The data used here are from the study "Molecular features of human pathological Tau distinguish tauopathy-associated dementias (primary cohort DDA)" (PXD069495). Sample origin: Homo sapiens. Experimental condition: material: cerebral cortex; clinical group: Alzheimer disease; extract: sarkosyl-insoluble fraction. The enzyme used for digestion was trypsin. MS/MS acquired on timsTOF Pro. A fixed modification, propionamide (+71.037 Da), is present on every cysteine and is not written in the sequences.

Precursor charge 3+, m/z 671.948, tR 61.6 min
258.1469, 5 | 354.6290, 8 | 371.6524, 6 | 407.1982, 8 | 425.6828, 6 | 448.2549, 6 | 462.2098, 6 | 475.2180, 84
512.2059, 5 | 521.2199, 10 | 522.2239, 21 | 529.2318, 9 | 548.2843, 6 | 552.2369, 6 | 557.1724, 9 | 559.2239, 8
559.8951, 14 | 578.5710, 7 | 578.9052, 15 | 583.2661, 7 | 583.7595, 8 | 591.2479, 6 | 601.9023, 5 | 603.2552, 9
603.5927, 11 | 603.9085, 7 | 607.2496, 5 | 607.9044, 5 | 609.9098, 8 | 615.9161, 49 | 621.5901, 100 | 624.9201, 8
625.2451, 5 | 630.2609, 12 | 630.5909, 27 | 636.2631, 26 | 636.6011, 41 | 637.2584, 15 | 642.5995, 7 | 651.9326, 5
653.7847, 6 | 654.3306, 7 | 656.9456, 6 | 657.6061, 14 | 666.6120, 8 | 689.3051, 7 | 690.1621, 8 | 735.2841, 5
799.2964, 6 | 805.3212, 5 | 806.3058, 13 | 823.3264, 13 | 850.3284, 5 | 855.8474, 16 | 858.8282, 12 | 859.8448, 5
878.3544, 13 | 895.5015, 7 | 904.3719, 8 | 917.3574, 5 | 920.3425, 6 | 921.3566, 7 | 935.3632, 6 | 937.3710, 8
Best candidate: YPIEHGIITNWDDMEK with an iron(III) ion in place of three protons (+52.911 Da); the site is not settled
Confidence in the match: 40%
Runners-up: other (60%)
Annotation: [(258.1469, "y2-H2O"), (407.1982, "y3"), (522.2239, "y4"), (637.2584, "y5"), (689.3051, "b11++"), (805.3212, "y6-H2O"), (806.3058, "y6-NH3"), (823.3264, "y6"), (917.3574, "y15-NH3++"), (920.3425, "y7-NH3"), (937.3710, "y7")]